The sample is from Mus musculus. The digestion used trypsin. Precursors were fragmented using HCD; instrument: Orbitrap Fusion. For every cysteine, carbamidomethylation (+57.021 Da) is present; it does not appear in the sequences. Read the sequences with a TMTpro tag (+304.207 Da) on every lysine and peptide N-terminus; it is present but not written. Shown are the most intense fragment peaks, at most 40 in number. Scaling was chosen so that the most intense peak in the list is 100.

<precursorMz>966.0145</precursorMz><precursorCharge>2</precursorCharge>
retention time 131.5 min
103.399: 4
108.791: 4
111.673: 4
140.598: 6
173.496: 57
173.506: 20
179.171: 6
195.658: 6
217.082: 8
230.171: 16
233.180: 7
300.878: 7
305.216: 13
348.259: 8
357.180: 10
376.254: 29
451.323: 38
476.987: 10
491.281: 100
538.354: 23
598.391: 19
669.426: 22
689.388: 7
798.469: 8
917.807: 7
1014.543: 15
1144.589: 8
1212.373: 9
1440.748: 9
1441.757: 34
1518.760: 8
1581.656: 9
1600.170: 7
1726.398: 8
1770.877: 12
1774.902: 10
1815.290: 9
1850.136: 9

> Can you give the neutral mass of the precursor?
Subtract 1.00728 from the m/z and multiply the result by 2: 1930.014 Da.

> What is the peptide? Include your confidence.
  ADPTVESEEAFK (near certain)

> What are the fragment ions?
217.082 → int ES
305.216 → cleaved tag
348.259 → a1
376.254 → b1
451.323 → y1
491.281 → b2
598.391 → y2
669.426 → y3
689.388 → b4
798.469 → y4
1014.543 → y6
1440.748 → y10

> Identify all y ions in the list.
y1, y2, y3, y4, y6 and y10.

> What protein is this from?
Mortality factor 4-like protein 2 (Morf4l2, Q9R0Q4), residues 105 to 116.